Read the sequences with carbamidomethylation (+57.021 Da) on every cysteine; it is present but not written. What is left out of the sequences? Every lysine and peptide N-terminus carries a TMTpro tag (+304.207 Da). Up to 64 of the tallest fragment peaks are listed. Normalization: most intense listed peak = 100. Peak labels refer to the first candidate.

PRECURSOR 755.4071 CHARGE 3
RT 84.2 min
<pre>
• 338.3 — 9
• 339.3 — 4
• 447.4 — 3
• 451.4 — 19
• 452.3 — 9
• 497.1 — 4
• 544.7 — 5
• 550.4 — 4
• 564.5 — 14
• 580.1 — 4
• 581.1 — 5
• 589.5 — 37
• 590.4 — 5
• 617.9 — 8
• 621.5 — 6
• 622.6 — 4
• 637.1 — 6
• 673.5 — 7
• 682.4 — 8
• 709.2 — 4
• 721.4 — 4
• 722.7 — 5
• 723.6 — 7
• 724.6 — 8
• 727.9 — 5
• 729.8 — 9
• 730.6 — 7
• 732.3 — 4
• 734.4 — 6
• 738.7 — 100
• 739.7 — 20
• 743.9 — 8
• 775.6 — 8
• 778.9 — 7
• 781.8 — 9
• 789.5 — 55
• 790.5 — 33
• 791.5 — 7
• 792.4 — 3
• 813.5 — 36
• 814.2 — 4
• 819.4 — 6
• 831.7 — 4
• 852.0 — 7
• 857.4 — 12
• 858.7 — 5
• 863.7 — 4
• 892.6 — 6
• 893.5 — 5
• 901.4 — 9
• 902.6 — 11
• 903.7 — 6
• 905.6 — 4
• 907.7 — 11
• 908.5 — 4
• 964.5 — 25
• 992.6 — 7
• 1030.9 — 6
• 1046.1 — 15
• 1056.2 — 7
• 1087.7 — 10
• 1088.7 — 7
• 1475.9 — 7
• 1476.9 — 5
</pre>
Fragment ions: {"338.3": "y2", "451.4": "y3", "564.5": "y4", "789.5": "y6", "902.6": "y7", "1087.7": "y9", "637.1": "y11++", "743.9": "y13++", "992.6": "b7", "589.5": "b9++", "617.9": "b10++", "1475.9": "b12", "738.7": "b12++", "907.7": "b15++", "964.5": "b16++ or a7", "790.5": "y6 M+1", "903.7": "y7 M+1", "1476.9": "b12 M+1"}
Shortlist: {"SNNGTDVNAGQIPQLLYR": "very high, 99%"}
Modified residues: only the fixed ones | Formula: C91[13C]7H159N27[15N]2O32 | Error: +5.0 ppm | Matched intensity: 54% | Cleavages seen: 9 of 17 | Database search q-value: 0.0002 | Protein's organism: Homo sapiens | Order not fixed by the main ion series: S1-T5, D6-V7, N8-A9, P13-Q14, Y17-R18

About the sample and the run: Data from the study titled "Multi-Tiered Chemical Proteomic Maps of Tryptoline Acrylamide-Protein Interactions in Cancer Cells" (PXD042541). organism=Homo sapiens. Sample conditions: strain: Ramos; material: cells. The sample was digested using trypsin. How were the ions fragmented? By CID. Fragments were measured at unit resolution, so match them within 0.5 m/z.